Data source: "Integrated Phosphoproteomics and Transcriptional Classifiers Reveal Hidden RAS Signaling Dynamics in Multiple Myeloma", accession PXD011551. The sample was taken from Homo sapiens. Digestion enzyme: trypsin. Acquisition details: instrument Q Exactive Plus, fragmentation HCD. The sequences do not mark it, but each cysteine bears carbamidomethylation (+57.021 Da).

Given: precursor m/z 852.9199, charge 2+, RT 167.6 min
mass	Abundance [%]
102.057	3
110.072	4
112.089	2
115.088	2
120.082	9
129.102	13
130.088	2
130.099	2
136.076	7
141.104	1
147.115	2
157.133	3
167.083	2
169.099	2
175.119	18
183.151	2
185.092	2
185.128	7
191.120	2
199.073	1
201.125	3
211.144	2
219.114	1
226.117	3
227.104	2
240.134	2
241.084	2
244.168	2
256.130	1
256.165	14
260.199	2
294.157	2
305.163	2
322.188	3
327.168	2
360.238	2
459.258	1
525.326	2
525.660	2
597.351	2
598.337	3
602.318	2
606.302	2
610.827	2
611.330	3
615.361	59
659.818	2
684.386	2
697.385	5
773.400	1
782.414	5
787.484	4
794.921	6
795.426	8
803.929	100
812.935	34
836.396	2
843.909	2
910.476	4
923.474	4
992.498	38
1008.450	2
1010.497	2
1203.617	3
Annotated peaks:
imm F 120.08
a(2) 157.13
y(1) 175.12
b(2) 185.13
int(PE) 227.10
b(3) 256.17
y(2)-NH3 305.16
y(2) 322.19
y(5)-NH3 598.34
y(11)-H3PO4^2+ 610.83
y(11)-H3PO4^2+ isotope 611.33
y(5) 615.36
y(11)^2+ 659.82
y(6)-H3PO4 684.39
b(7) 697.39
precursor-H3PO4^2+ 803.93
precursor-H2O^2+ 843.91
y(8)-H3PO4 910.48
b(9) 923.47
b(10)-H3PO4 992.50
y(8) 1008.45
Proposed peptides: {"ALAMPGRPES[+79.9663]PPVFR": 0.99}
Theoretical neutral mass: 1703.8219 Da | Explained intensity: 65% | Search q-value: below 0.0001 | Source protein: KN motif and ankyrin repeat domain-containing protein 2 (KANK2, Q63ZY3) | Protein positions: 366-380 | Organism: Homo sapiens | Neutral mass: 1703.825 Da | Order not fixed by the main ion series: A1-L2, P5-R7, P8-E9, P11-V13